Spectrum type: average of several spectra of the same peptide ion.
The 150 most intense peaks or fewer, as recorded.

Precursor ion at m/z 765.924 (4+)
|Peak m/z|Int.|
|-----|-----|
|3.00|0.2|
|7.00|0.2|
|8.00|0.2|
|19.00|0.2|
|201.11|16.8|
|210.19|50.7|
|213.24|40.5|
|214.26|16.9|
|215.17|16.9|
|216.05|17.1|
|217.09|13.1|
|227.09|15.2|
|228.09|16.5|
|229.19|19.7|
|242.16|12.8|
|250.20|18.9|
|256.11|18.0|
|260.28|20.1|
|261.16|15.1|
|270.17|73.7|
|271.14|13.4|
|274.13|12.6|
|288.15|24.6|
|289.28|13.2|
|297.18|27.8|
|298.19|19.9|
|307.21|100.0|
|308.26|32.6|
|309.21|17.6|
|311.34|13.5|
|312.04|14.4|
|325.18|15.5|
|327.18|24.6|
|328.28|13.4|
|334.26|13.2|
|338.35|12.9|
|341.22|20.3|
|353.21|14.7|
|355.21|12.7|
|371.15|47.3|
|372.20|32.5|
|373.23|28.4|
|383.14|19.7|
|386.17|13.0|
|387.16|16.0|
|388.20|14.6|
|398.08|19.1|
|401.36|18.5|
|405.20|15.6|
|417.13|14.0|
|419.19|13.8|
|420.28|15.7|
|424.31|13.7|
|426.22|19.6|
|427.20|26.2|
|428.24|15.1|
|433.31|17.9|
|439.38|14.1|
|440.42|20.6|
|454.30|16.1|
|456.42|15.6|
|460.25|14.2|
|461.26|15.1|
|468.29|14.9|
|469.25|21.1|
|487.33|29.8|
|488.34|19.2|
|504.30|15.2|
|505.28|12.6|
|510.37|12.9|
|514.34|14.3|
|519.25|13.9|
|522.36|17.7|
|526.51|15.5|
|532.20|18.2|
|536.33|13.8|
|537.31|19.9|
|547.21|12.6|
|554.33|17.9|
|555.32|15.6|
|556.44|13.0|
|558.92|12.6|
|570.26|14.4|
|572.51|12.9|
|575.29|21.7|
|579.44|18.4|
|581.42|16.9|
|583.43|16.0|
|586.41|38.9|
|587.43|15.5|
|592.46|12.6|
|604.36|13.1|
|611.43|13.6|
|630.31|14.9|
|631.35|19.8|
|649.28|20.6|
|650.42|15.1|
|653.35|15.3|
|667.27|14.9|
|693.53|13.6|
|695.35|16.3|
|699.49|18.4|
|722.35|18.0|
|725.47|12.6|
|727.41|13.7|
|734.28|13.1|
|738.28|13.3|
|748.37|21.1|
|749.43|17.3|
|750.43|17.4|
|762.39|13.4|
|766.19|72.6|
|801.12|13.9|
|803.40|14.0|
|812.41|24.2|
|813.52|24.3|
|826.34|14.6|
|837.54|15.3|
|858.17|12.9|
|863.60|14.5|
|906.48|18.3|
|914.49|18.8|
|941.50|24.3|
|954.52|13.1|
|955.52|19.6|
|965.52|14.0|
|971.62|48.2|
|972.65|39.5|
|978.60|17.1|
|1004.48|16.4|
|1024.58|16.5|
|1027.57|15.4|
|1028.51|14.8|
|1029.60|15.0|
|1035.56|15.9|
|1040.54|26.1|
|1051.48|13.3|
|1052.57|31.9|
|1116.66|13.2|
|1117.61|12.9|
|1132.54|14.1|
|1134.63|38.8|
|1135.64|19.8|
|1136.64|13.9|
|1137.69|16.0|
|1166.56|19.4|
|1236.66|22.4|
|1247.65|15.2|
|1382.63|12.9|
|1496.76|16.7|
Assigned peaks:
260.28 → y2
487.33 → y4
586.41 → y5
699.49 → y6
813.52 → y7
914.49 → y8
971.62 → y9
1134.63 → y10
1247.65 → y11
213.24 → b2
270.17 → b3
433.31 → b4
649.28 → b6
762.39 → b7
954.52 → y9-NH3
1116.66 → y10-H2O
631.35 → b6-H2O
242.16 → a3 or y2-H2O
587.43 → y5 M+1
1135.64 → y10 M+1
Top candidate: VIGYTDLPGRLPTQSSQLYGTNLVNLLK
Est. probability: 99%
Modified residues: none | Formula: C138H226N36O42 | Explained intensity: 18% | Species: Escherichia coli | Residues the ladder does not order: V1-I2, T5-D6, P8-Q17, N25-L26, L27-K28

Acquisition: The sample derives from Escherichia coli. Fragmentation mode: HCD. Fragment m/z values are accurate only to about 0.5.